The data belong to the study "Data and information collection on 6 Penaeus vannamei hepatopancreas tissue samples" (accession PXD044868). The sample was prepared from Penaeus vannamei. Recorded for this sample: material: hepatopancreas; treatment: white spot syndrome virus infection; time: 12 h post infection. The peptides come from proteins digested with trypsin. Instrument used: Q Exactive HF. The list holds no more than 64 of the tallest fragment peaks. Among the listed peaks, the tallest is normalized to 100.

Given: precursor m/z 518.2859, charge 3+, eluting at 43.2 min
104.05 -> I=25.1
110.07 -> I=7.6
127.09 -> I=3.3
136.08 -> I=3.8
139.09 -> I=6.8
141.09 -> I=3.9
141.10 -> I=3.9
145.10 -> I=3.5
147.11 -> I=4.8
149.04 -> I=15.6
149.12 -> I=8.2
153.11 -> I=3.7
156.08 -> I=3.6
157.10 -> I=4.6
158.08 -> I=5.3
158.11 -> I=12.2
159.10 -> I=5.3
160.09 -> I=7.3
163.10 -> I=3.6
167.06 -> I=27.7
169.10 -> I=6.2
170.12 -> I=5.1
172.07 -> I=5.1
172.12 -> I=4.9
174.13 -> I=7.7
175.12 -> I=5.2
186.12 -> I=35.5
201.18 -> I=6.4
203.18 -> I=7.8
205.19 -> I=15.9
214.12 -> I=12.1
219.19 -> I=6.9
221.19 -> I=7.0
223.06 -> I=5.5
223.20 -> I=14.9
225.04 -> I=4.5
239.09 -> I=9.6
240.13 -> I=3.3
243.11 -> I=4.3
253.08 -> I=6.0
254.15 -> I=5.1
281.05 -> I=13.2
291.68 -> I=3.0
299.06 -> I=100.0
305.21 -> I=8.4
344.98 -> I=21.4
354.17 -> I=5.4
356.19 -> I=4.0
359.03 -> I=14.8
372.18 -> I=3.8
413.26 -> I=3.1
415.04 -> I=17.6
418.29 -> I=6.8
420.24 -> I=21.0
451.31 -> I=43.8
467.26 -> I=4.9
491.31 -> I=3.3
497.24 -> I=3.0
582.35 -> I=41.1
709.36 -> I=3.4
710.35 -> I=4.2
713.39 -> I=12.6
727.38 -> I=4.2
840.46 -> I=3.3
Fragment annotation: y1 at 451.31, y2 at 582.35, y2++ at 291.68, y3 at 713.39, b2 at 214.12, b4 at 372.18, b8 at 727.38, b9 at 840.46, b4-H2O at 354.17, b5-H2O at 467.26, b8-H2O at 709.36, b8-NH3 at 710.35, a2 at 186.12, internal AGN at 243.11, internal IAGN at 356.19, imm(M) at 104.05
ID: NVGTIAGNLMMK[iTRAQ8plex], 99%
Mods: an iTRAQ 8-plex tag on K12
Formula: C59[13C]7H117N18[15N]O19S2
Calculated monoisotopic mass: 1551.8420 Da
Error: -3.9 ppm
Taxon: Penaeus vannamei
Measured neutral mass: 1551.836 Da